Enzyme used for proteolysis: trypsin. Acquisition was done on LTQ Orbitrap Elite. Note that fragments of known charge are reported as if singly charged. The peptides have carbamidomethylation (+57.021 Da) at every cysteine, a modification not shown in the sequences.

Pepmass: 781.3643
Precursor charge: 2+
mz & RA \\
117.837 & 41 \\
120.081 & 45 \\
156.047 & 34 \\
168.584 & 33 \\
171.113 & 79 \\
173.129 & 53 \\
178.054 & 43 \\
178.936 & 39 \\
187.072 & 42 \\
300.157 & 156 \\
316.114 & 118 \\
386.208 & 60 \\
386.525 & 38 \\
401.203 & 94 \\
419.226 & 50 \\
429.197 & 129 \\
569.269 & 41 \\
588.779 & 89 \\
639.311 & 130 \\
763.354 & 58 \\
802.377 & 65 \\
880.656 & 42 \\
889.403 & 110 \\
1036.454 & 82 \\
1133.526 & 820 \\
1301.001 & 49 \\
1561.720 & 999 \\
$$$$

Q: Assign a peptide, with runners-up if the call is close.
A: LGEEPFSYGYGGTGK [confident]

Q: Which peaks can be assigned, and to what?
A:
120.08 → immonium F
171.11 → b_2
187.07 → int. GE
300.16 → b_3
316.11 → int. GEE
401.20 → a_4
419.23 → y_5
429.20 → b_4
639.31 → y_7
802.38 → y_8
889.40 → y_9
1133.53 → y_11
1561.72 → prec